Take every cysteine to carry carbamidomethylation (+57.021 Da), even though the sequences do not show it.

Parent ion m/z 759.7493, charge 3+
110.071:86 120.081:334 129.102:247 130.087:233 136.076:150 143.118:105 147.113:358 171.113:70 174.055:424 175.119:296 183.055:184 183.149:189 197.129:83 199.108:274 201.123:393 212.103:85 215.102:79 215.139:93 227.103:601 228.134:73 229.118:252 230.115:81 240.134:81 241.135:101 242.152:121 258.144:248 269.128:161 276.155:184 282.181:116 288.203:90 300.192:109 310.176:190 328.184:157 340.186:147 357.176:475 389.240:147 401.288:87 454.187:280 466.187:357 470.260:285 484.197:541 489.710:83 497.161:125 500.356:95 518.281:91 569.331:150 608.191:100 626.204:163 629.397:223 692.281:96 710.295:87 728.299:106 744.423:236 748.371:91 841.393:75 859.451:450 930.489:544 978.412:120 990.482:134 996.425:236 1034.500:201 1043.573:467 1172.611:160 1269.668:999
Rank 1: DLQLVQTPIPEIADDEVLLR (0.99)
Chemical formula: C101H169N25O34 | Precursor error: -0.1 ppm | Cleavages seen: 15 of 19 | Measured neutral mass: 2276.226 Da | Order taken from the database: D1-L2, Q6-I9
Peak annotations: 1269.67 is y11 | 930.49 is y8 | 357.18 is b3 | 1043.57 is y9 | 859.45 is y7 | 201.12 is a2 | 175.12 is y1 | 470.26 is b4 | 229.12 is b2 | 744.42 is y6 | 629.40 is y5 | 1172.61 is y10 | 569.33 is b5 | 340.19 is int(IPE) | 500.36 is y4 | 288.20 is y2 | 401.29 is y3

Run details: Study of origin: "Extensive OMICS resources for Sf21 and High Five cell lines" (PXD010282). The study's record names Spodoptera frugiperda and Trichoplusia ni. Sample details: strain: Sf21; material: cells; extract: tryptic peptides, high pH reversed-phase prefractionated; method: MaxQuant Andromeda peak list, HCD FTMS. Digested with trypsin. Fragment m/z values are singly charged equivalents where a charge could be assigned, and as recorded otherwise.